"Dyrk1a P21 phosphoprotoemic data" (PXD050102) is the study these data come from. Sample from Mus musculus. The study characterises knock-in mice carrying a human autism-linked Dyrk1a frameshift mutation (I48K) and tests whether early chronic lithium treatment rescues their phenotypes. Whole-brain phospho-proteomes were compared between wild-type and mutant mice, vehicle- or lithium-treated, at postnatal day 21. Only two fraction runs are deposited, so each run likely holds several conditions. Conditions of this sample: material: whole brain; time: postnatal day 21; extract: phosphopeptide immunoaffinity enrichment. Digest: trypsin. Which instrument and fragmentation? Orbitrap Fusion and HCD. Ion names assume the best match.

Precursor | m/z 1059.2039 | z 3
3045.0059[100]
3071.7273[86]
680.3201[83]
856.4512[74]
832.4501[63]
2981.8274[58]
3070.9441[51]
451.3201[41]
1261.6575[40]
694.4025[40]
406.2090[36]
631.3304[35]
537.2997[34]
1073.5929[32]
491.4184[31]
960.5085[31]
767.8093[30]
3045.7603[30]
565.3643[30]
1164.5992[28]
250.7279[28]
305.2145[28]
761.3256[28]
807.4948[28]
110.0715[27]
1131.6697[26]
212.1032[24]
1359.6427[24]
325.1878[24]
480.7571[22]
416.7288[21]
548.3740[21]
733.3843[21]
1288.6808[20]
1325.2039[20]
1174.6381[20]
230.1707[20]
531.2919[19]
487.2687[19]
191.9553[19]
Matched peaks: {"531.2919": "y(4)+", "856.4512": "y(7)+ +PVE", "1359.6427": "y(11)+", "680.3201": "y(11)++", "733.3843": "b(4)+", "832.4501": "b(5)+ +V", "960.5085": "b(6)+ +Q", "1073.5929": "b(7)+ +L", "1174.6381": "b(8)+ +T", "1288.6808": "b(9)+ +N", "1164.5992": "y(10)-H3PO4+", "1261.6575": "y(11)-H3PO4+", "631.3304": "y(11)-H3PO4++", "325.1878": "int INP", "305.2145": "tag ion"}
Possible peptides:
1) (+304.21)-EQNGVQLTNSTLINPPQT(+79.97)PVEVQER: probable
PTMs: a TMTpro tag on the N-terminus and phosphorylation on T18 | Calculated monoisotopic mass: 3174.5883 Da | Bonds covered: 9 of 24 | Protein: Sodium-dependent dopamine transporter (Slc6a3, Q61327) | Position in protein: 36-60 | Observed mass: 3174.590 Da